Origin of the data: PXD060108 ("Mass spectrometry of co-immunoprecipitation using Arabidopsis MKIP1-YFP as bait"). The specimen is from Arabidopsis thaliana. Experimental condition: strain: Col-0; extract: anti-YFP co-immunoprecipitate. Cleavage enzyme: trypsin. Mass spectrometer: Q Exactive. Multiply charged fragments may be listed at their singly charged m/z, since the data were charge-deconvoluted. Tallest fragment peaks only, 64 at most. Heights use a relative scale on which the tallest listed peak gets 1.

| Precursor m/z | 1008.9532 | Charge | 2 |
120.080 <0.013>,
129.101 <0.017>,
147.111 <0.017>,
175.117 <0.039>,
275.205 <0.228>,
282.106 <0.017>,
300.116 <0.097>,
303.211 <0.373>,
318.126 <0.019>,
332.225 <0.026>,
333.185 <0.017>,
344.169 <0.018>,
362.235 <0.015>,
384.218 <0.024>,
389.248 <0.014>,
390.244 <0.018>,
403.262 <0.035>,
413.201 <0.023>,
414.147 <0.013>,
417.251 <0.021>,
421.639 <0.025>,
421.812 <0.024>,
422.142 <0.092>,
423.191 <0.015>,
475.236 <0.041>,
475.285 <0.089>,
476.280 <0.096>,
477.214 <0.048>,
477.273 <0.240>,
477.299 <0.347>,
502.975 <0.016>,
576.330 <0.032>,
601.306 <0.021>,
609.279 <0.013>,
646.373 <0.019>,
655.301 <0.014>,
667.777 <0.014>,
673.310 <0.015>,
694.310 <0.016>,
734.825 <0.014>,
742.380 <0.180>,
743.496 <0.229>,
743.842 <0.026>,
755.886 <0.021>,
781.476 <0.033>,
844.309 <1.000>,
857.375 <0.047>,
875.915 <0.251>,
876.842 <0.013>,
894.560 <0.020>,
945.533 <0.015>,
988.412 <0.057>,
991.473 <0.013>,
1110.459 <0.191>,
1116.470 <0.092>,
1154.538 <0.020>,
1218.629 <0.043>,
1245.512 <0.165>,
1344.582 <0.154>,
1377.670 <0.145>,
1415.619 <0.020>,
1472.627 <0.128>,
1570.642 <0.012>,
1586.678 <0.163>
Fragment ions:
175.117 y1
300.116 b3-H2O
318.126 b3
333.185 y3
413.201 b4-H2O
655.301 b7-H2O
673.310 b7
694.310 y6
857.375 y7
988.412 y8
1116.470 y9
1245.512 y10
1344.582 y11
1415.619 y12
1472.627 y13
1586.678 y14
Putative peptide: DTTLNGAVEQMYTEMASR, confident
Calculated mass: 2015.8928 Da
Matched intensity: 20%
Backbone bonds with an ion: 12 of 17
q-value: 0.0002
Order not shown by the fragments: D1-T3, T13-M15, A16-S17